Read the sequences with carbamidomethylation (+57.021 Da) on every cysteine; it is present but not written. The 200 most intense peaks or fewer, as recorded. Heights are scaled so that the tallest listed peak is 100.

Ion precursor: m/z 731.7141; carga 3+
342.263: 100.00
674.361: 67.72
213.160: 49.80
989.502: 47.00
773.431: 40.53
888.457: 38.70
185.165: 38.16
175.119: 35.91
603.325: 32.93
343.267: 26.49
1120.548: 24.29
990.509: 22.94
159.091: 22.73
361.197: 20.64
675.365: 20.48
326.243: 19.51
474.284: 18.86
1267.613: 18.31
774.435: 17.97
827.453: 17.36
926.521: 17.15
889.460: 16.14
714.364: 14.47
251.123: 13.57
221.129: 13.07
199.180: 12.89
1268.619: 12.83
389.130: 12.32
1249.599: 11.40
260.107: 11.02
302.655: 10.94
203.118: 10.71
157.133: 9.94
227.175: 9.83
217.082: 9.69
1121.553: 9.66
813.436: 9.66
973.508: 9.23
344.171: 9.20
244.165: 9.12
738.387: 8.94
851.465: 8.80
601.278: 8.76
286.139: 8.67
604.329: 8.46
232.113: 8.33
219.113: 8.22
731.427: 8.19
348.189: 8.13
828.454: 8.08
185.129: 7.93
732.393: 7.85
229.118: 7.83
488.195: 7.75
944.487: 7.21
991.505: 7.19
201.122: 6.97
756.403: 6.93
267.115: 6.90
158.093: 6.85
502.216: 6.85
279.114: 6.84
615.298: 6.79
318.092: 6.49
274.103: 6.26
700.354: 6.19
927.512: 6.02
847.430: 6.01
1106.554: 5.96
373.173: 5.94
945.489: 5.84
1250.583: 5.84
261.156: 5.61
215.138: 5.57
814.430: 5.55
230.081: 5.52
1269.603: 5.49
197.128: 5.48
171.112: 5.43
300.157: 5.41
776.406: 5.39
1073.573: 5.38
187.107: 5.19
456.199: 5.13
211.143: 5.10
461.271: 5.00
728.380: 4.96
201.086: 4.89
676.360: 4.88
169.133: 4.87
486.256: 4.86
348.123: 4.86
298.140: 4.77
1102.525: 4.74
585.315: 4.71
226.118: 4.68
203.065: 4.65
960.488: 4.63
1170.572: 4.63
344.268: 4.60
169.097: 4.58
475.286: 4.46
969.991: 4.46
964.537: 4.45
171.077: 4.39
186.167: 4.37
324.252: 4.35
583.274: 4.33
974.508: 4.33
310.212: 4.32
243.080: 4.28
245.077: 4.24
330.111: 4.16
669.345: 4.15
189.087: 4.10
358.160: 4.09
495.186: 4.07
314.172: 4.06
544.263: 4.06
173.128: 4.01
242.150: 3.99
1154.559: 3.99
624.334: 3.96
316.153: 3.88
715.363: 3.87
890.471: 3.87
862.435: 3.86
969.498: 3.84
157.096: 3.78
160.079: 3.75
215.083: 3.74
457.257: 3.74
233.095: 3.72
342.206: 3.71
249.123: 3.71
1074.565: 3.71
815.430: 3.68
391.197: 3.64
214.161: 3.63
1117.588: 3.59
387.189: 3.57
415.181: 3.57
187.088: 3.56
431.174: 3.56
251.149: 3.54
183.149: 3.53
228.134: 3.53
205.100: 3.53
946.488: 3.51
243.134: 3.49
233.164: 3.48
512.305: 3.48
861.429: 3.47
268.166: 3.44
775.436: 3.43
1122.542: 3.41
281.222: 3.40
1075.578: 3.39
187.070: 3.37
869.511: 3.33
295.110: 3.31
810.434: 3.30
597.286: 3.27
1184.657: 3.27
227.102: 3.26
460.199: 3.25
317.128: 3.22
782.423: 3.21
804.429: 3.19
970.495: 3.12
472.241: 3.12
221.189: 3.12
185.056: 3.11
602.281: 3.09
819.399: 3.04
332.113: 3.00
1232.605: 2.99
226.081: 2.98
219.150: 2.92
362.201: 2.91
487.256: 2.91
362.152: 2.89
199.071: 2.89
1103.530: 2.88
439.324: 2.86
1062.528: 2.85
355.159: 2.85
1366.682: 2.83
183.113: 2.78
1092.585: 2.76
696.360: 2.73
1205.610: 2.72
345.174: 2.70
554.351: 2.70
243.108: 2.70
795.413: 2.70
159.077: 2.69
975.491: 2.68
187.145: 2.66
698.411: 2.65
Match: VLLLDSDAVFMTDVAELWR, probability 99%
PTMs: none; Calculated mass: 2192.1187 Da; Precursor error: +0.8 ppm; Precursor neutral mass: 2192.120 Da; Residues the ladder does not order: V1-L2, S6-A8
Ion assignments:
y5	674.361
b2	213.160
y8	989.502
y6	773.431
y7	888.457
a2	185.165
y1	175.119
y4	603.325
y9	1120.548
y8 M+1	990.509
imm. W	159.091
y2	361.197
y5 M+1	675.365
b3	326.243
y3	474.284
y10	1267.613
y6 M+1	774.435
b8	827.453
b9	926.521
y7 M+1	889.460
internal FM-28	251.123
internal LL-28	199.180
y10 M+1	1268.619
internal DSDA	389.130
y10-18	1249.599
internal LL	227.175
internal TD	217.082
y9 M+1	1121.553
y2-17	344.171
internal DAV	286.139
y4 M+1	604.329
b8 M+1	828.454
internal LD	229.118
y8 M+2	991.505
internal LD-28	201.122
y1-17	158.093
internal FM	279.114
internal DSD	318.092
internal SDA	274.103
internal SDAV	373.173
y10-17	1250.583
internal EL-28	215.138
internal AV	171.112
internal VAE	300.157
internal AE	201.086
y8-18^2	486.256
internal MTD	348.123
internal LDS-18	298.140
y9-18	1102.525
y4-18	585.315
internal DS	203.065
y3 M+1	475.286
a2 M+1	186.167
internal MTD-18	330.111
internal TD-28	189.087
internal AEL	314.172
internal LDS	316.153
internal MT-18	215.083
y3-17	457.257
internal MT	233.095
b2 M+1	214.161
internal TDVA	387.189
internal DVAE	415.181
internal LDSD	431.174
internal MT-28	205.100
internal EL	243.134
y6 M+2	775.436
internal DA	187.070
internal DS-18	185.056
y2 M+1	362.201
internal TD-18	199.071
y9-18 M+1	1103.530
b4	439.324
y11	1366.682
y2-17 M+1	345.174
b5	554.351
internal DA-28	159.077

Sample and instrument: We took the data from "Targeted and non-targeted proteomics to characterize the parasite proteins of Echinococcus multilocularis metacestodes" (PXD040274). The sample is from Echinococcus multilocularis. The protease here was trypsin. Peptide fragmentation: HCD.